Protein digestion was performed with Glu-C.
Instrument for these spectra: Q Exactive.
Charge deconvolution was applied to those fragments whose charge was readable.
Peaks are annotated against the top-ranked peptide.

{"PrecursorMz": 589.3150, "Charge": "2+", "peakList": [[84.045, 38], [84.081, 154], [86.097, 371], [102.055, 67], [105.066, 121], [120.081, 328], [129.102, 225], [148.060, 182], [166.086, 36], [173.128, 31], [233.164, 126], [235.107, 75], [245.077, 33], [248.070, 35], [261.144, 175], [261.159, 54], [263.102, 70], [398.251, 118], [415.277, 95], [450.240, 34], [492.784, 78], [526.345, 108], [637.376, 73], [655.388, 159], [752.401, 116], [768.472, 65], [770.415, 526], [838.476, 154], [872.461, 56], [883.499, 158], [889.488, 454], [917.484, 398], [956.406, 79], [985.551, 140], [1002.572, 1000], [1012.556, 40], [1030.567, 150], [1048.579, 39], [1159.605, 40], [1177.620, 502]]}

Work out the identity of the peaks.
148.060 (y1+ +E) | 261.144 (y2+ +L) | 398.251 (b4+) | 526.345 (b5+ +K) | 655.388 (b6+ +E) | 770.415 (b7+ +D) | 917.484 (b8+ +F) | 1030.567 (b9+ +L) | 637.376 (b6-H2O+) | 752.401 (b7-H2O+) | 450.240 (b8-H2O++) | 1012.556 (b9-H2O+) | 889.488 (a8+) | 1002.572 (a9+) | 1177.620 (prec+) | 233.164 (int(FL-CO)) | 235.107 (int(DF-CO)) | 245.077 (int(ED)) | 261.159 (int(FL)) | 263.102 (int(DF)) | 84.045 (Imm-E-H2O) | 84.081 (Imm-K-NH3) | 86.097 (Imm-L/I) | 102.055 (Imm-E) | 120.081 (Imm-F)

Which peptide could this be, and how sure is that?
RLGAKEDFLE - 0.99

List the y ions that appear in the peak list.
y1 and y2.